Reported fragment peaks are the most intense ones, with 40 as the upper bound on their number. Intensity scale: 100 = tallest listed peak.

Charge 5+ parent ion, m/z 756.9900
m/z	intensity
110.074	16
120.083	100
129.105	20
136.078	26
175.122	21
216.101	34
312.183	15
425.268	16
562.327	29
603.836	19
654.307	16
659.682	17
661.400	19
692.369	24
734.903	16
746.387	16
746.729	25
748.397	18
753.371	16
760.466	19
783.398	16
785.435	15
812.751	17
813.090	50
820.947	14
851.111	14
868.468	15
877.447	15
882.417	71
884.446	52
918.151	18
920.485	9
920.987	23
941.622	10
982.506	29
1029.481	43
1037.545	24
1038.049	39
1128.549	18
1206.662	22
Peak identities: 175.12: y1 +R; 312.18: y2 +H; 425.27: y3 +L; 562.33: y4 +H; 661.40: y5 +V; 760.47: y6 +V; 1206.66: y10; 603.84: y10^2; 734.90: y12^2 +YV; 1037.55: y26^3; 654.31: b6-17; 753.37: b7-17; 882.42: b8-17; 1029.48: b9-17; 1128.55: b10-17; 216.10: internal SQ; 110.07: immonium H; 120.08: immonium F; 136.08: immonium Y
Top candidate: C[Carbamidomethyl]KPGDLVEFVSQAQYPHWAVYVGNFQVVHLHR (prob. 90%)
Error: +9.3 ppm
Neutral mass: 3779.914 Da
Stretches of unproven order: C1-L6, V7-V20, Y21-V22, G23-Q26

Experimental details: The sample comes from Homo sapiens. The digestion used trypsin. Fragmentation by HCD.